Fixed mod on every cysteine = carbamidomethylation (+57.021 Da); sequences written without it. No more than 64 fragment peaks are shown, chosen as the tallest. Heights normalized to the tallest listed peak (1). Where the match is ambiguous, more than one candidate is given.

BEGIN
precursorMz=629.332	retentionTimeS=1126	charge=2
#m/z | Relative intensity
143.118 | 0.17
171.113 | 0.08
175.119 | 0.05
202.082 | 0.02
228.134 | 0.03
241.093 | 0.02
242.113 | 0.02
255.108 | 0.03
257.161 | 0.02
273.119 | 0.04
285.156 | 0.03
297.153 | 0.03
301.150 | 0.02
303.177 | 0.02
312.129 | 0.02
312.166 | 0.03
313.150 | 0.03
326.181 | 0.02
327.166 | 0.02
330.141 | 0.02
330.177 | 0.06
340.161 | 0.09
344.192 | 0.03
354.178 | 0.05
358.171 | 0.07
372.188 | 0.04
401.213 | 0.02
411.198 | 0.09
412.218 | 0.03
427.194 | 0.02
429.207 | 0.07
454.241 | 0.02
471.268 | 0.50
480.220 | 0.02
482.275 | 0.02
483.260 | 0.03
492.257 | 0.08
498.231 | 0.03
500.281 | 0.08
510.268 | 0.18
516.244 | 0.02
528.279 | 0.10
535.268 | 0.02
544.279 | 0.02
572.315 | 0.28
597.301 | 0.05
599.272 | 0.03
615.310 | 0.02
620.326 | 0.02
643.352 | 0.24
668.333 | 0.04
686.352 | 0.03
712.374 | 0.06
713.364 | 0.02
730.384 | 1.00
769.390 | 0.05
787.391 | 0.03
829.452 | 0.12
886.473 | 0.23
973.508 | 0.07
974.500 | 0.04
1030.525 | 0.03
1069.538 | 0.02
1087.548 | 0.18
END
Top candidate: AVGGSGVSATPAQR
Certainty: 0.99
Competing matches: none close
Chemical formula: C51H88N18O19
Matched intensity: 84%
Protein's organism: Homo sapiens
Measured neutral mass: 1256.649 Da
Peak identities: a2 (143.118) | b2 (171.113) | y1 (175.119) | internal GGS (202.082) | b3 (228.134) | a4 (257.161) | b4 (285.156) | internal PAQ (297.153) | internal VGGS (301.150) | y2 (303.177) | a5 (344.192) | b5-H2O (354.178) | b5 (372.188) | a6 (401.213) | b6-H2O (411.198) | b6 (429.207) | y4-NH3 (454.241) | y4 (471.268) | a7 (500.281) | b7-H2O (510.268) | b7 (528.279) | y12-H2O²⁺ (535.268) | y12²⁺ (544.279) | y5 (572.315) | b8-H2O (597.301) | b8 (615.310) | p-H2O²⁺ (620.326) | y6 (643.352) | b9-H2O (668.333) | b9 (686.352) | y7-H2O (712.374) | y7-NH3 (713.364) | y7 (730.384) | b10-H2O (769.390) | b10 (787.391) | y8 (829.452) | y9 (886.473) | y10 (973.508) | y11 (1030.525) | y12-H2O (1069.538) | y12 (1087.548)

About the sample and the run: The sample material stems from Homo sapiens. Fragmentation was done with HCD.